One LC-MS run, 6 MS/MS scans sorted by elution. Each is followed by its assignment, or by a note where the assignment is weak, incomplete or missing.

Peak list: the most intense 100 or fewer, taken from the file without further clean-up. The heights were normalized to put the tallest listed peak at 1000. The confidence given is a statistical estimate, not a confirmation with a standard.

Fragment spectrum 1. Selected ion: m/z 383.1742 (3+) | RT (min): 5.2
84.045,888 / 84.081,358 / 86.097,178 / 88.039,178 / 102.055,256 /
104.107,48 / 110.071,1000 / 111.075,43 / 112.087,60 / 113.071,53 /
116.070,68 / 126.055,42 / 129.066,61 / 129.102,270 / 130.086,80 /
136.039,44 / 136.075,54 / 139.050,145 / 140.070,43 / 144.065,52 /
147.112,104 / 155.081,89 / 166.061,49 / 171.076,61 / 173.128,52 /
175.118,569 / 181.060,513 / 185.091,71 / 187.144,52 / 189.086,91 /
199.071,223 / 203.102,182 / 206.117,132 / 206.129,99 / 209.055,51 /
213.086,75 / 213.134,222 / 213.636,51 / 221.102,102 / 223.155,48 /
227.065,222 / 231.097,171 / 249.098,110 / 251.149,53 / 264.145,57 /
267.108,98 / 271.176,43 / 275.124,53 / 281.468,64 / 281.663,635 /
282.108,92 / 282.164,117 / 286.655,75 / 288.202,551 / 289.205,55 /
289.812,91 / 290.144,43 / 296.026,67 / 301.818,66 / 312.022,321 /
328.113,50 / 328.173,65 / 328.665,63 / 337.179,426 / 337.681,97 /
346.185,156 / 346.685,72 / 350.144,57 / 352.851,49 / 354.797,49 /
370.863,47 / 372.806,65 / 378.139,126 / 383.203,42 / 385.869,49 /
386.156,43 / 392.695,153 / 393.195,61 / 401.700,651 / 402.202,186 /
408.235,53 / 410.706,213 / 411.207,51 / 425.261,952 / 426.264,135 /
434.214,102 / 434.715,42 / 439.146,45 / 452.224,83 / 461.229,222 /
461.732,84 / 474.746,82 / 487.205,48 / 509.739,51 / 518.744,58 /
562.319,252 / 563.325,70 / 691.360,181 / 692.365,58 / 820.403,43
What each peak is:
  175.118 y1 +R
  288.202 y2 +L
  425.261 y3 +H
  213.134 y3^2
  562.319 y4 +H
  281.663 y4^2
  691.360 y5 +E
  346.185 y5^2
  820.403 y6 +E
  410.706 y6^2
  461.229 y7^2 +T
  518.744 y8^2 +D
  227.065 b2 +E[-18.0106]D
  328.113 b3 +T
  487.205 b8^2
  271.176 y2-NH3
  408.235 y3-NH3
  337.179 y5-H2O^2
  401.700 y6-H2O^2
  452.224 y7-H2O^2
  509.739 y8-H2O^2
  209.055 b2-H2O
  439.146 b4-H2O
  84.045 a1
  199.071 a2
  203.102 int. TE-CO
  213.086 int. TE-H2O
  223.155 int. HL-CO
  231.097 int. TE
  249.098 int. EH-H2O
  251.149 int. HL
  267.108 int. EH
  275.124 int. HH
  86.097 imm L/I
  88.039 imm D
  102.055 imm E
  110.071 imm H
  112.087 imm R-NH3
  111.075 imm H+i
  213.636 y3^2+i
  282.164 y4^2+i
  289.205 y2+i
  337.681 y5-H2O^2+i
  346.685 y5^2+i
  402.202 y6-H2O^2+i
  411.207 y6^2+i
  426.264 y3+i
  461.732 y7^2+i
  563.325 y4+i
  692.365 y5+i
Possible sequences:
* E[-18.0106]DTEEHHLR [tentative]
* ED[-18.0106]TEEHHLR [tentative]

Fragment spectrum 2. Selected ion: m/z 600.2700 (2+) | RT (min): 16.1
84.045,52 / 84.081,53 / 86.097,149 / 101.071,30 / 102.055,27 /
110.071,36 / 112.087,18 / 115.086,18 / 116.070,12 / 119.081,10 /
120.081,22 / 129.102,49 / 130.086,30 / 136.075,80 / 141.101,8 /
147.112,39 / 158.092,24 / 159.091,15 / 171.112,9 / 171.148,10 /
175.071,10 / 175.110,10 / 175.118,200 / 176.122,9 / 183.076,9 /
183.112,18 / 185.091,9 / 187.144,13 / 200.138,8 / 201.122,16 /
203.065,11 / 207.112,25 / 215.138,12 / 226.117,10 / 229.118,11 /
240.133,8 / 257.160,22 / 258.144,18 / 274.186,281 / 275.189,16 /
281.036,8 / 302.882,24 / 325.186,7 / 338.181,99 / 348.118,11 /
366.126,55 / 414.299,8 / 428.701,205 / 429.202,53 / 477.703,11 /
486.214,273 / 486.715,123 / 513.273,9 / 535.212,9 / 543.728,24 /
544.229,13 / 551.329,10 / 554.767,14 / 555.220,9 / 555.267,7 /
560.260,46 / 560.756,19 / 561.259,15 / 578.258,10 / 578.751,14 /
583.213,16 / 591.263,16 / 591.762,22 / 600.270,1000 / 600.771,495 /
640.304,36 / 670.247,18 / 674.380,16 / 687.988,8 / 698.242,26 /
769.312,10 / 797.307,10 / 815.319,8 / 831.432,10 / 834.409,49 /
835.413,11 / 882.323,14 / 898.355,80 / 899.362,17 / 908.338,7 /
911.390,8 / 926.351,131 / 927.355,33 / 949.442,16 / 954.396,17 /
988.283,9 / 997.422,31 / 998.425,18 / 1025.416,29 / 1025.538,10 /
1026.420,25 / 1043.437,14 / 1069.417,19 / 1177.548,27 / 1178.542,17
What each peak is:
  175.118 y1 +R
  274.186 y2 +V
  674.380 y6
  834.409 y7 +C[+57.0215]
  949.442 y8 +D
  543.728 y9^2 +D[+21.9819]
  366.126 b3 +LD[+21.9819]D
  797.307 b7
  926.351 b8 +E
  1025.416 b9 +V
  158.092 y1-NH3
  257.160 y2-NH3
  1069.417 y9-NH3
  535.212 y9-NH3^2
  348.118 b3-H2O
  908.338 b8-H2O
  769.312 a7
  898.355 a8
  997.422 a9
  591.263 precursor-H2O^2
  600.270 precursor^2
  84.045 imm E-H2O
  86.097 imm L/I
  102.055 imm E
  112.087 imm R-NH3
  176.122 y1+i
  275.189 y2+i
  544.229 y9^2+i
  591.762 precursor-H2O^2+i
  600.771 precursor^2+i
  835.413 y7+i
  899.362 a8+i
  927.355 b8+i
  998.425 a9+i
  1026.420 b9+i
Possible sequences:
* LDDC[+57.0215]GLTEVR and a sodium ion in place of a proton (+21.982 Da), position not fixed by the fragments [good]

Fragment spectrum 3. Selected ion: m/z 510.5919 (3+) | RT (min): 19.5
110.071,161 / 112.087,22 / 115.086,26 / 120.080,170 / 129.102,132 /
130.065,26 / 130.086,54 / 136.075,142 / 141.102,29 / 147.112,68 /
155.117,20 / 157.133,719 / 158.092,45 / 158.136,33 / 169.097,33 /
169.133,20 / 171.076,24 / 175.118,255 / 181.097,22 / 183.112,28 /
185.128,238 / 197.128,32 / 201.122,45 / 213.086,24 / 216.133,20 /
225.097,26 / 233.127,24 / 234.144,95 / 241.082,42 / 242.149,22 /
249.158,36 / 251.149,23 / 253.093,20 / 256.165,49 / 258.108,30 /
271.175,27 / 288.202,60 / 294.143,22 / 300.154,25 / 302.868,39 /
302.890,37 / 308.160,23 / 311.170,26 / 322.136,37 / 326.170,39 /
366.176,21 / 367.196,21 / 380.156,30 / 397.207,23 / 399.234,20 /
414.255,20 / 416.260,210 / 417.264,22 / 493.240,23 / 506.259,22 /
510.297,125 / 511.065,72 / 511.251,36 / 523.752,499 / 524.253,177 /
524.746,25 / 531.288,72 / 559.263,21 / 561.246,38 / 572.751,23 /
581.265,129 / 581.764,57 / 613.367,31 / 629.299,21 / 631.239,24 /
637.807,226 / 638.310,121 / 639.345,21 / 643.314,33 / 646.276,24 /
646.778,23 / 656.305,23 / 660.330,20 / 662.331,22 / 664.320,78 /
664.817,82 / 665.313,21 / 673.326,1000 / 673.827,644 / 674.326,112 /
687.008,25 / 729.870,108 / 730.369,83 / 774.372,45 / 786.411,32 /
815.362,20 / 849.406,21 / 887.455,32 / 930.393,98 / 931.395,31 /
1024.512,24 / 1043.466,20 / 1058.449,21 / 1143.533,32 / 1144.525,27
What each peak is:
  175.118 y1 +R
  288.202 y2 +L
  416.260 y3 +Q
  531.288 y4 +D
  660.330 y5 +E
  774.372 y6 +N
  887.455 y7 +L
  1024.512 y8 +H
  581.265 y9^2 +D[+21.9819]
  637.807 y10^2 +I
  673.326 y11^2 +A
  729.870 y12^2 +L
  185.128 b2 +AL
  256.165 b3 +A
  506.259 b5 +ID[+21.9819]
  643.314 b6 +H
  158.092 y1-NH3
  271.175 y2-NH3
  399.234 y3-NH3
  572.751 y9-NH3^2
  629.299 y10-NH3^2
  664.320 y11-H2O^2
  664.817 y11-NH3^2
  157.133 a2
  242.149 int. QL
  251.149 int. HL
  322.136 int. AID[+21.9819]
  110.071 imm H
  112.087 imm R-NH3
  158.136 a2+i
  417.264 y3+i
  581.764 y9^2+i
  638.310 y10^2+i
  665.313 y11-NH3^2+i
  673.827 y11^2+i
  674.326 y11^2+2i
  730.369 y12^2+i
Possible sequences:
* ALAIDHLNEDQLR and a sodium ion in place of a proton (+21.982 Da), position not fixed by the fragments [good]

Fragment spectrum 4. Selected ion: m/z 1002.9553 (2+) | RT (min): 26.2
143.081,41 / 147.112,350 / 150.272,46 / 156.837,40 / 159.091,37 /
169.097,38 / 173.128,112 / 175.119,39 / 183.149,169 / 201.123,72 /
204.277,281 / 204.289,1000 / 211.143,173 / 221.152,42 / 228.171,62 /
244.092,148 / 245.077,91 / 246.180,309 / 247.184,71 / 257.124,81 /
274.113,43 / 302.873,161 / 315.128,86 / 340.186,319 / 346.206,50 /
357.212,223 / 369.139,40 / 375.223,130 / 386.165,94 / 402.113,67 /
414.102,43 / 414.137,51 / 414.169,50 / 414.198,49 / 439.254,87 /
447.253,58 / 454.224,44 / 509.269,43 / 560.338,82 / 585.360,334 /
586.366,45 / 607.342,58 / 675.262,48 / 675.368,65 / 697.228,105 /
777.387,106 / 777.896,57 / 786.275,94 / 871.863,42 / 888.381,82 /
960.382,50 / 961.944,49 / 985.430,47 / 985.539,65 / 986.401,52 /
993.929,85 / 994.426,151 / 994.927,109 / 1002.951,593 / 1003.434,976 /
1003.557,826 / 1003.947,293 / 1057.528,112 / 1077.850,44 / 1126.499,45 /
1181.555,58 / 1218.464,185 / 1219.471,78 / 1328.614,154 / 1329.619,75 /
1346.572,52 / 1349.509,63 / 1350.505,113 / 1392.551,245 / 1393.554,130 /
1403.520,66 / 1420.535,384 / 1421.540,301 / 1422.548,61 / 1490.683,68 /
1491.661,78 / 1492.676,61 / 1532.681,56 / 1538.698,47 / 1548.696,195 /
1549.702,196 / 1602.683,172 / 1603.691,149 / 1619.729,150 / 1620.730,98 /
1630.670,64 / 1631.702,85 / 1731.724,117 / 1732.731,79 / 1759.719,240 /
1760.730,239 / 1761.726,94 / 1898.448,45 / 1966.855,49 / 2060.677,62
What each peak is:
  147.112 y1 +K
  246.180 y2 +V
  375.223 y3 +E
  585.360 y5 +PI
  1181.555 y10
  1328.614 y11 +F
  1491.661 y12 +Y
  1548.696 y13 +G
  1619.729 y14 +A
  143.081 b2 +AA
  257.124 b3 +N
  386.165 b4 +E
  1218.464 b11
  1349.509 b12 +M
  1420.535 b13 +A
  1630.670 b15 +PI
  1759.719 b16 +E
  228.171 y2-H2O
  357.212 y3-H2O
  369.139 b4-NH3
  1403.520 b13-NH3
  1392.551 a13
  1602.683 a15
  1731.724 a16
  994.426 precursor-NH3^2
  1002.951 precursor^2
  169.097 int. AP
  183.149 int. PI-CO
  211.143 int. PI
  244.092 int. NE
  315.128 int. ANE
  340.186 int. PIE
  439.254 int. PIEV
  247.184 y2+i
  586.366 y5+i
  994.927 precursor-NH3^2+i
  1219.471 b11+i
  1329.619 y11+i
  1393.554 a13+i
  1421.540 b13+i
  1422.548 b13+2i
  1492.676 y12+i
  1549.702 y13+i
  1603.691 a15+i
  1620.730 y14+i
  1732.731 a16+i
  1760.730 b16+i
  1761.726 b16+2i
Possible sequences:
* AANEAGYFNEEMAPIEVK + a sodium ion in place of a proton (+21.982 Da) (site open) [good]

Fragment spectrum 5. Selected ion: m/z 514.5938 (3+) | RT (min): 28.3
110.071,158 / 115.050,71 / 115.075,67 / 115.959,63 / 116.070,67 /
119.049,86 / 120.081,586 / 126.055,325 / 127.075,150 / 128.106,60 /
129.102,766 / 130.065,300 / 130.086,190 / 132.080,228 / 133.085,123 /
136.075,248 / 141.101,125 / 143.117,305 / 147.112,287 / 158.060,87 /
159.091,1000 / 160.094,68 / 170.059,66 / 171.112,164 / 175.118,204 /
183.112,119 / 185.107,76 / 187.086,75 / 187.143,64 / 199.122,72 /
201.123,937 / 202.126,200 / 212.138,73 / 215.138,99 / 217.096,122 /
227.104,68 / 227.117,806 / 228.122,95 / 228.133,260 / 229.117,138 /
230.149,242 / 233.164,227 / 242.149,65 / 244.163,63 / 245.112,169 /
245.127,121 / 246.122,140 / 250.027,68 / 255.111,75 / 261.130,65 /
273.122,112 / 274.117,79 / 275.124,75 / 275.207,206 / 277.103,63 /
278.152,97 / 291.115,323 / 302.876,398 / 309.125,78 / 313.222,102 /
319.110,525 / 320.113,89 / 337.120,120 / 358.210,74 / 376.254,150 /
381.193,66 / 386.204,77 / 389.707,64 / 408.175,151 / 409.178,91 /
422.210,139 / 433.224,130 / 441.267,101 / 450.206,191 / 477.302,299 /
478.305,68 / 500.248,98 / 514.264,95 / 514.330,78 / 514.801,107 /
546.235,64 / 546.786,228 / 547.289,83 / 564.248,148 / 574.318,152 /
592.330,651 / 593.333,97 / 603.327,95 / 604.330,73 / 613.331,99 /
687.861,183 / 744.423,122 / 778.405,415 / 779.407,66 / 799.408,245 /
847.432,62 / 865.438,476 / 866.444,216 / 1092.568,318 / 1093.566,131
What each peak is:
  147.112 y1 +K
  275.207 y2 +K
  376.254 y3 +T
  477.302 y4 +T
  592.330 y5 +D
  778.405 y6 +W
  389.707 y6^2
  865.438 y7 +S
  433.224 y7^2
  1092.568 y10 +GGL
  546.786 y10^2
  603.327 y11^2 +I
  337.120 b2 +[+42.0106]-M[+15.9949]F
  450.206 b3 +I
  564.248 b5 +GG
  129.102 y1-H2O
  130.086 y1-NH3
  230.149 y4-H2O^2
  574.318 y5-H2O
  381.193 y6-NH3^2
  847.432 y7-H2O
  273.122 b2-CH4SO
  319.110 b2-H2O
  386.204 b3-CH4SO
  500.248 b5-CH4SO
  546.235 b5-H2O
  613.331 b6-CH4SO
  309.125 a2
  422.210 a3
  228.133 int. IGG
  120.081 imm F
  159.091 imm W
  160.094 imm W+i
  320.113 b2-H2O+i
  478.305 y4+i
  547.289 y10^2+i
  593.333 y5+i
  779.407 y6+i
  866.444 y7+i
  1093.566 y10+i
Possible sequences:
* [+42.0106]-M[+15.9949]FIGGLSWDTTKK [good]
Chemical formula: C70H108N16O21S | Theoretical neutral mass: 1540.7596 Da | Mass error: +0.0 ppm | Bonds covered: 10 of 12

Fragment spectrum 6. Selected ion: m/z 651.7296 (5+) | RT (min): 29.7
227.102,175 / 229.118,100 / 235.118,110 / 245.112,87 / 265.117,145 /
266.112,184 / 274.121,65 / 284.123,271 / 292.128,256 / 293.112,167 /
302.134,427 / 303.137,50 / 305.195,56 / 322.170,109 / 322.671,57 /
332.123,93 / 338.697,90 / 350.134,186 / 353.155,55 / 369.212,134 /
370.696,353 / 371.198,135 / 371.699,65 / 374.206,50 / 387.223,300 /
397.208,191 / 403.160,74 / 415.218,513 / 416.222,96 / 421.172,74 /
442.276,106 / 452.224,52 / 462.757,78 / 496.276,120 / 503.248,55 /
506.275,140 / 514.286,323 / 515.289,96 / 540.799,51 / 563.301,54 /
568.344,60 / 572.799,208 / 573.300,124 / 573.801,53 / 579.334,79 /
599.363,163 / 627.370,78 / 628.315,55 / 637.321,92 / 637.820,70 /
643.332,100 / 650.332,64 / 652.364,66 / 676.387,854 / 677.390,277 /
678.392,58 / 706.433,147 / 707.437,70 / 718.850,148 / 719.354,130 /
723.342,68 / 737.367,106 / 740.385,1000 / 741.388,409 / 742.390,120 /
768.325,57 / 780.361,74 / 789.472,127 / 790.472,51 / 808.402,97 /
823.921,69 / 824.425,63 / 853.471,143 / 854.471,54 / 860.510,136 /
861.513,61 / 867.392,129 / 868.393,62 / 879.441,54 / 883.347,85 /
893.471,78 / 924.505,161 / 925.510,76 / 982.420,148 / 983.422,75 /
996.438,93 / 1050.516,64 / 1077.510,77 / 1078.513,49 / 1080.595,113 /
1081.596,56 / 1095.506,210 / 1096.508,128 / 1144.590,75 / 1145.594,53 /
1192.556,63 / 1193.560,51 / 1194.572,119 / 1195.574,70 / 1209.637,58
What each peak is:
  506.275 y4
  643.332 y5 +H
  322.170 y5^2
  740.385 y6 +P
  370.696 y6^2
  853.471 y7 +L
  924.505 y8 +A
  462.757 y8^2
  1144.590 y10 +GY
  572.799 y10^2
  637.321 y11^2 +E
  718.850 y12^2 +Y
  823.921 y14^2 +PI
  245.112 b2 +[+42.0106]-TT
  302.134 b3 +G
  415.218 b4 +I
  514.286 b5 +V
  627.370 b6 +L
  442.276 y4-CH4SO
  579.334 y5-CH4SO
  676.387 y6-CH4SO
  338.697 y6-CH4SO^2
  789.472 y7-CH4SO
  860.510 y8-CH4SO
  1080.595 y10-CH4SO
  540.799 y10-CH4SO^2
  1209.637 y11-CH4SO
  628.315 y11-H2O^2
  227.102 b2-H2O
  284.123 b3-H2O
  397.208 b4-H2O
  496.276 b5-H2O
  387.223 a4
  229.118 int. LD
  235.118 int. PH
  265.117 int. YE-CO
  292.128 int. GYA
  293.112 int. YE
  332.123 int. YEG-H2O
  350.134 int. YEG
  353.155 int. THN
  374.206 int. PIY
  421.172 int. EGYA
  452.224 int. VTHN
  503.248 int. PIYE
  303.137 b3+i
  322.671 y5^2+i
  371.198 y6^2+i
  371.699 y6^2+2i
  416.222 b4+i
  515.289 b5+i
  573.300 y10^2+i
  573.801 y10^2+2i
  637.820 y11^2+i
  677.390 y6-CH4SO+i
  678.392 y6-CH4SO+2i
  719.354 y12^2+i
  741.388 y6+i
  742.390 y6+2i
  790.472 y7-CH4SO+i
  824.425 y14^2+i
  854.471 y7+i
  861.513 y8-CH4SO+i
  925.510 y8+i
  1081.596 y10-CH4SO+i
  1145.594 y10+i
Possible sequences:
* [+42.0106]-TTGIVLDSGDGVTHNVPIYEGYALPHAIM[+15.9949]R [good]
Chemical formula: C144H224N38O46S | Theoretical neutral mass: 3253.6078 Da | Mass error: +1.2 ppm | Bonds covered: 14 of 29

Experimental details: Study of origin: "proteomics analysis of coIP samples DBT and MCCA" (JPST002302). The biological source of the sample is Mus musculus. Sample details: genotype: wild type; treatment: anti-MCCA antibody pull-down. Digest: trypsin. Acquired on Q Exactive with HCD.